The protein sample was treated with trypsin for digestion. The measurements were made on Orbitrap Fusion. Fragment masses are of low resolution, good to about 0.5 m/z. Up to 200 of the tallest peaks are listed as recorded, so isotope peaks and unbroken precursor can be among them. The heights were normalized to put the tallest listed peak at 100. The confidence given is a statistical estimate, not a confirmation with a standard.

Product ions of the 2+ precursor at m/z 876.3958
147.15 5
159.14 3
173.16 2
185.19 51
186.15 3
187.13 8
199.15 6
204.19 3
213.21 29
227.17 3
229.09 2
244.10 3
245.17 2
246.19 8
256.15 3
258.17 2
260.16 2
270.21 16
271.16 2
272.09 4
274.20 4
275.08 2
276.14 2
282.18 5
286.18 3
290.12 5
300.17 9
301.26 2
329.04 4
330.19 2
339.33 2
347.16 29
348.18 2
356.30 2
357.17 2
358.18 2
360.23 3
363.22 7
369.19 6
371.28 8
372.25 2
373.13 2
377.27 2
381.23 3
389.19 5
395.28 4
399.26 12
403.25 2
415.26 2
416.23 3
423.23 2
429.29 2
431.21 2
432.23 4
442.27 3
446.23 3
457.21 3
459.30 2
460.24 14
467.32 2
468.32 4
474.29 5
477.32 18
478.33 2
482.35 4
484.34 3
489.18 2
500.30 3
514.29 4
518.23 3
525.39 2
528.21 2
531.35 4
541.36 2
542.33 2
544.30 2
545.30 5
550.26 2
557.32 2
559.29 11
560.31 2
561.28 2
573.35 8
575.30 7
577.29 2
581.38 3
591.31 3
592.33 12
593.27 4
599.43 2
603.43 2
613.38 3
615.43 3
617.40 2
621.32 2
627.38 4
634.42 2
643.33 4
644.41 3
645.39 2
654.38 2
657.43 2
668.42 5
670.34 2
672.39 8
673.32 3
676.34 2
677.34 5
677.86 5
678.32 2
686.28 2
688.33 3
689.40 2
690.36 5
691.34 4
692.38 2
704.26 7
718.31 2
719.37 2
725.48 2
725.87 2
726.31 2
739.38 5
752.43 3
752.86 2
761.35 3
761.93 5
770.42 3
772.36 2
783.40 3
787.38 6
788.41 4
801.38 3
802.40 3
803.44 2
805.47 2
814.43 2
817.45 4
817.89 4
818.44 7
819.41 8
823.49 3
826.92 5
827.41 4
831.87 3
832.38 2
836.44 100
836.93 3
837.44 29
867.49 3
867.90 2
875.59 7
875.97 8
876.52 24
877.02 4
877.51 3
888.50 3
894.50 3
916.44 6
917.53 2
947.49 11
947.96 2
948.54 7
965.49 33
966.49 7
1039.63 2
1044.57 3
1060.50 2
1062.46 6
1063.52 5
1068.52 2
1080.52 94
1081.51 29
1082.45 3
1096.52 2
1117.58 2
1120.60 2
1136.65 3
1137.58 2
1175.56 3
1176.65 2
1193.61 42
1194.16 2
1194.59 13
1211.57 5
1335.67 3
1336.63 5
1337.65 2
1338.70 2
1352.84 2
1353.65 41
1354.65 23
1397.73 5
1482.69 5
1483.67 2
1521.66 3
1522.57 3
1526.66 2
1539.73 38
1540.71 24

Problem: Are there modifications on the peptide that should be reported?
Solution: Yes. To be listed: carbamidomethylation on C5.

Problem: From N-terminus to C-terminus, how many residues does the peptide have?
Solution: Number of residues: 15.

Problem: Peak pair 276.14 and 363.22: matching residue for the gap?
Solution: The gap is 87.08, which matches serine (S), residue mass 87.03.

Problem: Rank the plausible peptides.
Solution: VLGEC[+57.0215]IDEPFDNSEK, probability 99%

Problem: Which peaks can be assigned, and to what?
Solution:
147.15  y1
185.19  a2
213.21  b2
258.17  y2-18
270.21  b3
276.14  y2
363.22  y3
371.28  a4
381.23  b4-18
399.26  b4
459.30  y4-18
460.24  y4-17
477.32  y4
478.33  y4+i
531.35  a5
559.29  b5
560.31  b5+i
575.30  y5-17
592.33  y5
593.27  y5+i
654.38  b6-18
672.39  b6
673.32  b6+i
739.38  y6
787.38  b7
819.41  y7-17
836.44  y7
916.44  b8
917.53  b8+i
947.49  y8-18
965.49  y8
966.49  y8+i
1062.46  y9-18
1080.52  y9
1081.51  y9+i
1175.56  y10-18
1193.61  y10
1336.63  y11-17
1337.65  y11-17+i
1353.65  y11
1354.65  y11+i
1482.69  y12
1483.67  y12+i
1521.66  y13-18
1539.73  y13
1540.71  y13+i

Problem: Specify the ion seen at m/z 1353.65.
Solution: Identity of m/z 1353.65: y11 - the last 11 residues (CIDEPFDNSEK), charge 1+.